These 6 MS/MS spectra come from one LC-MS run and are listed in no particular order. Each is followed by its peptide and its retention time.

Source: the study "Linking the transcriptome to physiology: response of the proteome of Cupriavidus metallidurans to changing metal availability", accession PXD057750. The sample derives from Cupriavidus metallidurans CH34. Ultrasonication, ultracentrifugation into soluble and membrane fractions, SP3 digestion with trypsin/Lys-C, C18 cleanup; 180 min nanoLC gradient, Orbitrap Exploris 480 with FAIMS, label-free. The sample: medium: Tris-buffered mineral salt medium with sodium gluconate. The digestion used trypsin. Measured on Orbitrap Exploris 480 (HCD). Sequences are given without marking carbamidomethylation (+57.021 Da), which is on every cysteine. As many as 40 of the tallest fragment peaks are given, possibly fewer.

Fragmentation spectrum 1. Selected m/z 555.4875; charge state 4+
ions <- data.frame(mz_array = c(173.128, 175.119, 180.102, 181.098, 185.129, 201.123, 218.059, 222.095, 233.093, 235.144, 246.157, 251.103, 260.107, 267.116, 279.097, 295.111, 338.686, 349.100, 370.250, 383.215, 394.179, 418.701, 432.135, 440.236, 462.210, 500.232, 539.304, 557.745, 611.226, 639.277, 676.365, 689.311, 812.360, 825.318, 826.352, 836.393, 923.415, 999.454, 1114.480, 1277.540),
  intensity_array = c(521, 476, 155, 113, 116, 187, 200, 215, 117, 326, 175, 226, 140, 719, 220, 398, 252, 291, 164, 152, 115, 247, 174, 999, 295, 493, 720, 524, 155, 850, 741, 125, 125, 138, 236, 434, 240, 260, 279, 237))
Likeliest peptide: MYVCGMTVYDYCHVGHAR (confidence 0.99)
Ion assignments: 173.128 [int TV-CO]; 175.119 [y1]; 201.123 [int TV]; 218.059 [int CG]; 233.093 [int MT]; 246.157 [y2]; 251.103 [int YD-CO]; 260.107 [int VC]; 267.116 [a2]; 279.097 [int YD]; 295.111 [b2]; 338.686 [y6++]; 349.100 [int CGM]; 383.215 [y3]; 394.179 [b3]; 418.701 [y7++]; 440.236 [y4]; 500.232 [y8++]; 539.304 [y5]; 557.745 [y9++]; 611.226 [b5]; 639.277 [y10++]; 676.365 [y6]; 836.393 [y7]; 999.454 [y8]; 1114.480 [y9]; 1277.540 [y10]
Eluted at 70.3 min

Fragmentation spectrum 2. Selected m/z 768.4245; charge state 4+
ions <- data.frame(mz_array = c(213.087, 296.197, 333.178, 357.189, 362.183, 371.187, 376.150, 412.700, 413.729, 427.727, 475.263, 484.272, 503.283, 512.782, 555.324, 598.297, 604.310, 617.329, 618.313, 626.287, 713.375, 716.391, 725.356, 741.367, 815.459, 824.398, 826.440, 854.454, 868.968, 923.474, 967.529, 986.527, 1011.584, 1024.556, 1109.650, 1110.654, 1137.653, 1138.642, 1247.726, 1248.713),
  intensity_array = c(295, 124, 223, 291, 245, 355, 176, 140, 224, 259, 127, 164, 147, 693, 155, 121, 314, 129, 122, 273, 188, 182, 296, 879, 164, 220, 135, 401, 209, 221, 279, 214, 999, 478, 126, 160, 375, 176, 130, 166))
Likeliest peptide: (pyro)-QIHLEHLLGLPTPDYLHVPVVVNAVGEK (confidence 0.99)
Ion assignments: 213.087 [int PD]; 296.197 [int VPV]; 333.178 [y3]; 362.183 [b3]; 371.187 [b6++]; 376.150 [int PDY]; 427.727 [b7++]; 475.263 [b4]; 484.272 [b8++]; 503.283 [y5]; 512.782 [b9++]; 604.310 [b5]; 617.329 [y6]; 713.375 [a6]; 716.391 [y7]; 741.367 [b6]; 815.459 [y8]; 854.454 [b7]; 967.529 [b8]; 1011.584 [y10]; 1024.556 [b9]; 1109.650 [a10]; 1110.654 [y11]; 1137.653 [b10]; 1247.726 [y12]
Eluted at 149.1 min

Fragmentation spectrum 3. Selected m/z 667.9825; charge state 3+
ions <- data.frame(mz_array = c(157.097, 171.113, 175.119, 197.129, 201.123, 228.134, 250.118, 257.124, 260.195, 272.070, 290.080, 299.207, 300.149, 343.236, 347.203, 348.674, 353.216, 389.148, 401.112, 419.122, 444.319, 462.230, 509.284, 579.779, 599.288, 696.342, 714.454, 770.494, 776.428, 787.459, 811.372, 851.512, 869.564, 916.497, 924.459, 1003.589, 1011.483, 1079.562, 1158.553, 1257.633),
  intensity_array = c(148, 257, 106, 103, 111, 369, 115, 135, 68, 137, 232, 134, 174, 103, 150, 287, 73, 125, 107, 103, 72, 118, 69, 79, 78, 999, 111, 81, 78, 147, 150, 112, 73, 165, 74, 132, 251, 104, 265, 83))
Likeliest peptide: VAGVECEVFSLDPHDTAR (confidence 0.99)
Ion assignments: 157.097 [int GV]; 171.113 [b2]; 175.119 [y1]; 201.123 [int SL]; 228.134 [b3]; 272.070 [int EC-H2O]; 290.080 [int EC]; 300.149 [y5++]; 347.203 [y3]; 348.674 [y6++]; 389.148 [int VEC]; 401.112 [int ECE-H2O]; 419.122 [int ECE]; 462.230 [y4]; 579.779 [y10++]; 599.288 [y5]; 696.342 [y6]; 811.372 [y7]; 924.459 [y8]; 1011.483 [y9]; 1158.553 [y10]
Further peaks fit a co-eluting peptide: AANYEDDIALLK [z=2] - 257.124 [b3]; 260.195 [y2]; 444.319 [y4]; 787.459 [y7]; 916.497 [y8]; 1079.562 [y9]
Eluted at 83.7 min

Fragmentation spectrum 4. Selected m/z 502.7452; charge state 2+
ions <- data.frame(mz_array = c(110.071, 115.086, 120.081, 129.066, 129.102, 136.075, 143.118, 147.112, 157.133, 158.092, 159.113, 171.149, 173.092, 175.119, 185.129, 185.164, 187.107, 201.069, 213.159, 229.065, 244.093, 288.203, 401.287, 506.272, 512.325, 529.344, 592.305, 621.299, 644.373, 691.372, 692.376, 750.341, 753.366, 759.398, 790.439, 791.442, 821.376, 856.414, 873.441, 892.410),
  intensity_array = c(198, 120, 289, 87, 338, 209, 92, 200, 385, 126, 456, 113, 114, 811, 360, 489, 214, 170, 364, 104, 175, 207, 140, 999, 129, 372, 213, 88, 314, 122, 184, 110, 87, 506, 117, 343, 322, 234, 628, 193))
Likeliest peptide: MNDDQLLR (confidence 0.99)
Ion assignments: 158.092 [y1-NH3]; 175.119 [y1]; 229.065 [b2-NH3]; 288.203 [y2]; 401.287 [y3]; 529.344 [y4]; 644.373 [y5]; 759.398 [y6]; 856.414 [y7-NH3]; 873.441 [y7]
Further peaks fit a co-eluting peptide: LAAEDPSFR [z=2] - 185.129 [b2]; 506.272 [y4]; 621.299 [y5]; 750.341 [y6]; 821.376 [y7]; 892.410 [y8]
Eluted at 40.8 min

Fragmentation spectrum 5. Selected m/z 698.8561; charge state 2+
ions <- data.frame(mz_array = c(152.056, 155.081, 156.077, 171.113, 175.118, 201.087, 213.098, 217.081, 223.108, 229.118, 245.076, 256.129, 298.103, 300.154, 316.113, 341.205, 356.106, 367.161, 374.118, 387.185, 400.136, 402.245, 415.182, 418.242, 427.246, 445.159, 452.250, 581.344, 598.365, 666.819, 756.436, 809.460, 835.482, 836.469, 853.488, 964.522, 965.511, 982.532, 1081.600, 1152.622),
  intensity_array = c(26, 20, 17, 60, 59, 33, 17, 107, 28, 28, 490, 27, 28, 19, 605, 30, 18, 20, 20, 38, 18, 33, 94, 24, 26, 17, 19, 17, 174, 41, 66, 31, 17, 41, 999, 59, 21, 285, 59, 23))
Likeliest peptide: DEAVEPGTPVVQR (confidence 0.99)
Ion assignments: 155.081 [int PG]; 171.113 [int AV]; 175.118 [y1]; 201.087 [int EA]; 217.081 [a2]; 229.118 [int VE]; 245.076 [b2]; 256.129 [int PGT]; 298.103 [b3-H2O]; 300.154 [int EAV]; 316.113 [b3]; 341.205 [y6-H2O++]; 387.185 [a4]; 402.245 [y3]; 415.182 [b4]; 418.242 [y8-H2O++]; 427.246 [y8++]; 452.250 [int PGTPV]; 581.344 [y5-NH3]; 598.365 [y5]; 756.436 [y7]; 835.482 [y8-H2O]; 853.488 [y8]; 964.522 [y9-H2O]; 965.511 [y9-NH3]; 982.532 [y9]; 1081.600 [y10]
Eluted at 43.9 min

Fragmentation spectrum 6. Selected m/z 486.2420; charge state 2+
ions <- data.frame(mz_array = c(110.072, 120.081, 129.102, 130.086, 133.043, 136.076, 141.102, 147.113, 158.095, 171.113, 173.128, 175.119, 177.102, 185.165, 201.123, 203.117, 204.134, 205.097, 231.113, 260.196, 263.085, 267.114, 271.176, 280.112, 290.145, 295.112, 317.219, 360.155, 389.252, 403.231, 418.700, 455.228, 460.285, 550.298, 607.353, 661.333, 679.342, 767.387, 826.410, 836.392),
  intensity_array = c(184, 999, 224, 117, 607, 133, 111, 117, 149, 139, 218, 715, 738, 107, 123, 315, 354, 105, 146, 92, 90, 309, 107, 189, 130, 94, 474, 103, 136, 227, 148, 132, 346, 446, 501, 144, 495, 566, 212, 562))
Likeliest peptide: GFCFATLR (confidence 0.99)
Ion assignments: 120.081 [immonium F]; 133.043 [immonium C(cam)]; 158.095 [y1-NH3]; 175.119 [y1]; 177.102 [a2]; 205.097 [b2]; 271.176 [y2-NH3]; 389.252 [y3]; 460.285 [y4]; 607.353 [y5]; 767.387 [y6]
Further peaks fit a co-eluting peptide: M(ox)FEFLDR [z=2] - 290.145 [y2]; 295.112 [b2]; 403.231 [y3]; 550.298 [y4]; 679.342 [y5]; 826.410 [y6]
Eluted at 79.7 min